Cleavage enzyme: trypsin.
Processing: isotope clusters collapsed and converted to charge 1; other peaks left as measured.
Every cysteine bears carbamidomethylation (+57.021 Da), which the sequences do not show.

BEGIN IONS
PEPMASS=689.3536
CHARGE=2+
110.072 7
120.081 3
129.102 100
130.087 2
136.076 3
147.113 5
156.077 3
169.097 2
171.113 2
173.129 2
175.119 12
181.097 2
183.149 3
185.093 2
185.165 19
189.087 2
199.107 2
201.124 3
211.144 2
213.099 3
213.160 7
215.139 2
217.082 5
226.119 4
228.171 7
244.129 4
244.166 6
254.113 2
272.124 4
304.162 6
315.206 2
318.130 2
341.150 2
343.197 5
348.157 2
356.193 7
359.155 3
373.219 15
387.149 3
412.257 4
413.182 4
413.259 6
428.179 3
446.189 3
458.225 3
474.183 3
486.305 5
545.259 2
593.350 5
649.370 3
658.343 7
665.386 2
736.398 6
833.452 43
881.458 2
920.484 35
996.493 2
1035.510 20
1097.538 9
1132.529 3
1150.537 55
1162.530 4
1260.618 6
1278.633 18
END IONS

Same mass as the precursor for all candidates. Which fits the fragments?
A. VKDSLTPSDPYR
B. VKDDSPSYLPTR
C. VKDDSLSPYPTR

Candidate B, VKDDSPSYLPTR. Series b and y, matched ions: 6 for A, 14 for B and 12 for C.

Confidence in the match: firm
Peak labels: 175.119: y1 +R, 373.219: y3 +PT, 486.305: y4 +L, 649.370: y5 +Y, 736.398: y6 +S, 833.452: y7 +P, 920.484: y8 +S, 1035.510: y9 +D, 1150.537: y10 +D, 1278.633: y11 +K, 228.171: b2 +VK, 343.197: b3 +D, 458.225: b4 +D, 545.259: b5 +S, 356.193: y3-NH3, 1132.529: y10-H2O, 1260.618: y11-H2O, 211.144: b2-NH3, 315.206: a3, 171.113: int PT-CO, 181.097: int PT-H2O, 185.093: int SP, 199.107: int PT, 244.129: int KD, 254.113: int SPS-H2O, 272.124: int SPS, 348.157: int PSY, 359.155: int KDD, 387.149: int DSPS, 446.189: int KDDS, 136.076: imm(Y)